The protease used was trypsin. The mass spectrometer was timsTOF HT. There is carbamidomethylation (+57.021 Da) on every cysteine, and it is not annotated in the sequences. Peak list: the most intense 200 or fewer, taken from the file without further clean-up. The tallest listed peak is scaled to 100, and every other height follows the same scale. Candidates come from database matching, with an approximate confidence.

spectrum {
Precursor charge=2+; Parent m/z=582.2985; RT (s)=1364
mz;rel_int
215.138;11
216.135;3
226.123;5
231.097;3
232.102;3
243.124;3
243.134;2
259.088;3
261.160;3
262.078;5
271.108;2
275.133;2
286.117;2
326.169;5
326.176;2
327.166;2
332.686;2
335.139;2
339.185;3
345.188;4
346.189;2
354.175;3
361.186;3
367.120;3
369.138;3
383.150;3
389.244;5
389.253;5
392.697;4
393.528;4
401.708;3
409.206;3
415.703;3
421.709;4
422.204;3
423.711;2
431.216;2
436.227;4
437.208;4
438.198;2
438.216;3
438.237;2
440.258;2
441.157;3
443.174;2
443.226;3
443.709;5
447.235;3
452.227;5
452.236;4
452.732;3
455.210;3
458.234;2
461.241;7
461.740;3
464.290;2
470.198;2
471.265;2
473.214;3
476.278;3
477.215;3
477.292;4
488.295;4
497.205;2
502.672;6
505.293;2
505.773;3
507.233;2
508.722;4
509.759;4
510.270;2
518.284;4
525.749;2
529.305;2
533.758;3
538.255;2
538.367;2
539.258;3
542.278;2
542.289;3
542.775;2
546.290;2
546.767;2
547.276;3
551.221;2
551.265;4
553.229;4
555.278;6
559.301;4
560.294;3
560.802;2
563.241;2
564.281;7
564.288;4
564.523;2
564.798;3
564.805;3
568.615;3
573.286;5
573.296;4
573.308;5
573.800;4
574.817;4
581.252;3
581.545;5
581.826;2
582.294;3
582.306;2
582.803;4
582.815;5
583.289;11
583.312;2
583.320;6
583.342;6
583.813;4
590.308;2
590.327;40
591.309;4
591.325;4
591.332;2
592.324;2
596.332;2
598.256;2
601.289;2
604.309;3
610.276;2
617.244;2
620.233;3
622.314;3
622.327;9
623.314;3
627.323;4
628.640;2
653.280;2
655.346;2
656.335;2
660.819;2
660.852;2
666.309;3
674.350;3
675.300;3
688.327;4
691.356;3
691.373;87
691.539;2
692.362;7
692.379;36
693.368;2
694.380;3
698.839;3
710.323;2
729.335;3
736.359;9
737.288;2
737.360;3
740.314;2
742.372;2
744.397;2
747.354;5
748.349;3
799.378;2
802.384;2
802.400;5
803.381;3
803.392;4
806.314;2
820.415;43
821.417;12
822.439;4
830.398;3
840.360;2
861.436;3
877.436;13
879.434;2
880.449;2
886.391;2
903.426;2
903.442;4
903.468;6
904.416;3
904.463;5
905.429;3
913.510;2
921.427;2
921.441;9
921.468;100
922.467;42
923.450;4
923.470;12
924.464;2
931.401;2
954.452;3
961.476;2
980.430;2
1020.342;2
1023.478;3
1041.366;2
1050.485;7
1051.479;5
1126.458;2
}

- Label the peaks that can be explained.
  389.25 -> y3 +TLR; 476.28 -> y4 +S; 590.33 -> y5 +N; 691.37 -> y6 +T; 820.42 -> y7 +E; 921.47 -> y8 +T; 461.24 -> y8 2+; 243.13 -> b2 +EI; 688.33 -> b6; 573.31 -> y5-NH3; 674.35 -> y6-NH3; 802.40 -> y7-H2O; 803.39 -> y7-NH3; 401.71 -> y7-H2O 2+; 903.44 -> y8-H2O; 452.23 -> y8-H2O 2+; 326.17 -> b3-H2O; 455.21 -> b4-H2O; 215.14 -> a2; 573.30 -> p-H2O 2+; 231.10 -> internal TE; 452.73 -> y8-H2O 2+ M+1; 461.74 -> y8 2+ M+1; 573.80 -> p-H2O 2+ M+1; 591.33 -> y5 M+1; 591.33 -> y5 M+1; 592.32 -> y5 M+2; 692.38 -> y6 M+1; 821.42 -> y7 M+1; 922.47 -> y8 M+1; 923.47 -> y8 M+2

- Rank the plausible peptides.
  {"EITETNSTLR": "99%"}